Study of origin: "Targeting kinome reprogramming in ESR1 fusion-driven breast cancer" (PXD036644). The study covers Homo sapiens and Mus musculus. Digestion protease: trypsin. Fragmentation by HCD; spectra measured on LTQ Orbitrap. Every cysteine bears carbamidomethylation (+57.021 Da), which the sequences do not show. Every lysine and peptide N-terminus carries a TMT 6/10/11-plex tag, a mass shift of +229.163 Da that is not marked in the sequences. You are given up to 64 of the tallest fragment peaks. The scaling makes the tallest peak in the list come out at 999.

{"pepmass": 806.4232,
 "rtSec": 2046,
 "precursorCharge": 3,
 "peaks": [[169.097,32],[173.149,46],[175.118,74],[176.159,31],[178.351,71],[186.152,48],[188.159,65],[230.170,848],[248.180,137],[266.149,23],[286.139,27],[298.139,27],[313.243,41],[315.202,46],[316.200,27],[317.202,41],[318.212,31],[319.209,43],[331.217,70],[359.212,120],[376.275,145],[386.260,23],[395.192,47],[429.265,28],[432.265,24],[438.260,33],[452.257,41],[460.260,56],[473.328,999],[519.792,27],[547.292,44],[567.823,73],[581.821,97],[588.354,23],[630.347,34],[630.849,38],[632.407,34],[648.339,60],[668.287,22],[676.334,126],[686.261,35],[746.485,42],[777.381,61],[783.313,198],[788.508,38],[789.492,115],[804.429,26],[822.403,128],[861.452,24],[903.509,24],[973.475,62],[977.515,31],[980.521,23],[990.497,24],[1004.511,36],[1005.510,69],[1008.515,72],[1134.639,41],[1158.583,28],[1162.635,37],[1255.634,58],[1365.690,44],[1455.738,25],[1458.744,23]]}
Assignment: ETSEEKPPAEGSEDPK, probability 99%
Mods: only the fixed ones; Monoisotopic mass: 2416.2578 Da; Mass error: -4.1 ppm; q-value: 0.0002; Protein match: Testis-expressed protein 2 (TEX2, Q8IWB9); Observed mass: 2416.248 Da; Stretches of unproven order: E5-K6, P8-A9, S12-E13
Assigned peaks:
mz,ion
376.28,y1+ +K
473.33,y2+ +P
588.35,y3+ +D
804.43,y5+ +SE
861.45,y6+ +G
990.50,y7+ +E
1158.58,y9+ +PA
1255.63,y10+ +P
359.21,b1+ +E
460.26,b2+ +T
547.29,b3+ +S
676.33,b4+ +E
1162.64,b6+ +EK
581.82,b6++
630.35,b7++ +P
973.48,y7-NH3+
331.22,a1+
432.27,a2+
648.34,a4+
1134.64,a6+
266.15,internal PPA
298.14,internal PAE
395.19,internal PPAE
230.17,whole tag
630.85,b7++ isotope